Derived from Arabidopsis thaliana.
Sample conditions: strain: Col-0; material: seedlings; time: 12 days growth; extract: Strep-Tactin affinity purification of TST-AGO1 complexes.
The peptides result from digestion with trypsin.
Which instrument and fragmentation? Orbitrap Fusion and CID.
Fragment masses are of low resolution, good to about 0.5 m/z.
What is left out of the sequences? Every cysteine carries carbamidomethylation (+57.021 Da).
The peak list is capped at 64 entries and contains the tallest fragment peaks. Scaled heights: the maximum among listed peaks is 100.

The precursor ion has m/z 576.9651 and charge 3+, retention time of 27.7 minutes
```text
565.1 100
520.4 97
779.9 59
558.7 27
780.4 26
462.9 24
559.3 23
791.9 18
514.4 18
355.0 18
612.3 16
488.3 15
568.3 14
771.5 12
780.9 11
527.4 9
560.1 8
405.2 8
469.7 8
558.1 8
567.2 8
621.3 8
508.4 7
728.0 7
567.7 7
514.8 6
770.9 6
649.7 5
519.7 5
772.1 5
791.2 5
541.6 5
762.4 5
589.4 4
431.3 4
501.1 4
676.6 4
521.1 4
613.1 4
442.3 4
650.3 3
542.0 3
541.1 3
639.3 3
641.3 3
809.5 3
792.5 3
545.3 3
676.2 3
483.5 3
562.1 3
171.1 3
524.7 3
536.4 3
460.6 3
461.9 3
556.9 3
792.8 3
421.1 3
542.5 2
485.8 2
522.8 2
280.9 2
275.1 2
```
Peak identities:
275.1,y2+ +QK
431.3,y4+ +GV
488.3,y5+ +G
589.4,y6+ +T
779.9,y15++
520.4,y15+++
171.1,b2+ +AV
809.5,b8+
405.2,b8++
527.4,b10++ +ED
791.9,b16++
612.3,b12-H2O++
Sequences that fit:
- AVPKADVQEDSTGGVQK | secure, 99%
Molecular formula: C72H121N21O28
Precursor mass error: +2.6 ppm
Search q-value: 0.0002
Neutral mass: 1727.873 Da
Order not shown by the fragments: A1-V2, P3-Q8, E9-D10, G14-V15